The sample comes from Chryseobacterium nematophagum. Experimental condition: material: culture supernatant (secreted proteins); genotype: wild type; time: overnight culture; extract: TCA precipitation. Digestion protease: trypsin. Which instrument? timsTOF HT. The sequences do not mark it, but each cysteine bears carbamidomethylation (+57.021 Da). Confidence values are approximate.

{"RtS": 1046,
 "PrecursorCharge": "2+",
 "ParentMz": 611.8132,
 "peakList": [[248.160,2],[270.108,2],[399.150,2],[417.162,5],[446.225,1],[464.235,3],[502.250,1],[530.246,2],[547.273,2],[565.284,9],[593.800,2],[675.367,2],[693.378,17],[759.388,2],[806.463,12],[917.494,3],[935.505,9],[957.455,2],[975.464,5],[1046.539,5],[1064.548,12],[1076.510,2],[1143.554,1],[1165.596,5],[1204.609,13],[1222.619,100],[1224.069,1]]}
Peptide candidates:
1) GTEEIKTSETK [secure, 99%]
PTMs: none
Explained intensity: 92%
Bond coverage: 9 of 10
Protein: T9SS C-terminal target domain-containing protein (D1632_01190, A0A3M7LDK6)
Species: Chryseobacterium nematophagum
Specificity: one end was not made by the enzyme
Residues whose order the peaks leave open: S8-E9
Peak labels: 248.160 y2, 270.108 b3-H2O, 399.150 b4-H2O, 417.162 b4, 446.225 y4-H2O, 464.235 y4, 502.250 a5, 530.246 b5, 547.273 y5-H2O, 565.284 y5, 675.367 y6-H2O, 693.378 y6, 759.388 b7, 806.463 y7, 917.494 y8-H2O, 935.505 y8, 957.455 b9-H2O, 975.464 b9, 1046.539 y9-H2O, 1064.548 y9, 1076.510 b10, 1165.596 y10, 1222.619 prec